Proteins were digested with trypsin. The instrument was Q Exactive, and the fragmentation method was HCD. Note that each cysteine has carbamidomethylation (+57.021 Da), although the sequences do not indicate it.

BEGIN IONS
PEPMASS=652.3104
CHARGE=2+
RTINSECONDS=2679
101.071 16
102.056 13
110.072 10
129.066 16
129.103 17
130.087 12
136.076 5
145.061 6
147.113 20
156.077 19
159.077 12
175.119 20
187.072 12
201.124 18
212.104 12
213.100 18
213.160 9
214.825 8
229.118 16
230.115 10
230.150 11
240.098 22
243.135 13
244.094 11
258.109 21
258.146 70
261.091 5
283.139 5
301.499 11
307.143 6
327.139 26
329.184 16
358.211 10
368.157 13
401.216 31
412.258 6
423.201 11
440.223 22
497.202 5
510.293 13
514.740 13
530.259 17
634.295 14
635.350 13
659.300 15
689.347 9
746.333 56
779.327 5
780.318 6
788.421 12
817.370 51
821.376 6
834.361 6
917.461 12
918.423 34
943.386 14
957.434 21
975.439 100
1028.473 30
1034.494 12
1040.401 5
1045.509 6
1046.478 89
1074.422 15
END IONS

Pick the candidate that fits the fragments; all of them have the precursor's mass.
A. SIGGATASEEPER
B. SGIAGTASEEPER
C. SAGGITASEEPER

The answer is B, SGIAGTASEEPER. Matched b and y ions per candidate: 10 for A, 12 for B and 8 for C.

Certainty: high, 99%
Identified fragments: y1 at 175.119, y3 at 401.216, y4 at 530.259, y5 at 659.300, y6 at 746.333, y7 at 817.370, y8 at 918.423, y9 at 975.439, y10 at 1046.478, b2 at 145.061, b3 at 258.146, b4 at 329.184, y9-H2O at 957.434, y10-H2O at 1028.473, y10-H2O²⁺ at 514.740, a3 at 230.150, AG-CO internal at 101.071, AG internal at 129.066, GT internal at 159.077, AGT-H2O internal at 212.104, AGT internal at 230.115, Imm-E at 102.056